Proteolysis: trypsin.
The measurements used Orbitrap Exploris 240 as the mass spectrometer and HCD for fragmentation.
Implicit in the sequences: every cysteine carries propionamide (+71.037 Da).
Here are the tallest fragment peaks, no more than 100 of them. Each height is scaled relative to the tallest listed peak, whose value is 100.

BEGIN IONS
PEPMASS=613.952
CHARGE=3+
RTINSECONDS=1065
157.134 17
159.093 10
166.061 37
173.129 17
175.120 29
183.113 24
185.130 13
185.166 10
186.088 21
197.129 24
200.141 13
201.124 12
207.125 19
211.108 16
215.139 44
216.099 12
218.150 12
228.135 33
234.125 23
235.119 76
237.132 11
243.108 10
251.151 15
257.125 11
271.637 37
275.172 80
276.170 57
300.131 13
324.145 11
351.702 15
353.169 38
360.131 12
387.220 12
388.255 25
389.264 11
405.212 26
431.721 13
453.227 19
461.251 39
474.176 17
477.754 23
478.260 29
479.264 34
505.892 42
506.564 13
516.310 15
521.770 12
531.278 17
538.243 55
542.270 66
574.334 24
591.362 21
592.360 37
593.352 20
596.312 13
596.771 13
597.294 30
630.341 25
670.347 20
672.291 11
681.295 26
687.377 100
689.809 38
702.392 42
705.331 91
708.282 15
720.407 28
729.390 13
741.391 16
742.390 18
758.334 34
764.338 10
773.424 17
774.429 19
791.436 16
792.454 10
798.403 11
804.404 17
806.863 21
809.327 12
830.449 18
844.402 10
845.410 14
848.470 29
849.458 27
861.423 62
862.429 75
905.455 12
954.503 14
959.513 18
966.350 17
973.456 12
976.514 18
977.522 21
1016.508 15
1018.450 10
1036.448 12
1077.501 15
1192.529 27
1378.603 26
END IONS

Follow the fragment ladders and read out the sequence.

The neutral mass is 1838.834 Da for the 3+ precursor at m/z 613.952.

Here is the y series, read from the C-terminus and starting from water plus a proton (19.018):
y1 175.120: +156.102 = R
y2 276.170: +101.050 = T
y3 405.212: +129.042 = E
y4 542.270: +137.058 = H
y5 705.331: +163.061 = Y
y6 804.404: +99.073 = V
y7 905.455: +101.051 = T
y9 1077.501: +172.046 = a gap that could be D + G
y10 1192.529: +115.028 = D
y11 1378.603: +186.074 = W
Going from the last y ion to the whole peptide (MH+): 461.24 = residues left unassigned

Starting from a proton (1.007), the b series reads from the N-terminus:
b2 228.135: +227.128 = a gap that could be A + R, or L/I + N, or Q + V
b ion 1036.448: +808.313 = residues left unassigned

Between the cleavages of b 228.135 and y 1378.603, by the precursor mass: 234.11 = a gap that could be A + Y, or F + S, or H + P

These singly charged ions give only part of the sequence: <227.128><234.11>WD<172.046>TVYHETR.

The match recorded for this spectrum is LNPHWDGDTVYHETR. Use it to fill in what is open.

227.128 Da is LN, whose residues add up to 227.127.
234.11 Da is PH, whose residues add up to 234.112.
172.046 Da is GD, whose residues add up to 172.048.
The whole peptide comes to 1838.834 Da, against 1838.834 measured.

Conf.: very high
Ion assignments:
ion	m/z
imm(W)	159.093
y1	175.120
a2	200.141
b2-NH3	211.108
b2	228.135
y4++	271.637
y2	276.170
y5++	353.169
y3	405.212
y7++	453.227
y12+++	505.892
y13+++	538.243
y4	542.270
y10++	596.771
y11-NH3++	681.295
y11++	689.809
y5	705.331
y12++	758.334
y6	804.404
y13++	806.863
y7	905.455
b9-H2O	1018.450
b9	1036.448
y9	1077.501
y10	1192.529
y11	1378.603
Probably co-isolated: EIVHIQAGQCGNQIGAK (3+), giving y2 218.150, y3 275.172, y4 388.255, b4 479.264, y7 687.377, b6 720.407, b8 848.470, y8 861.423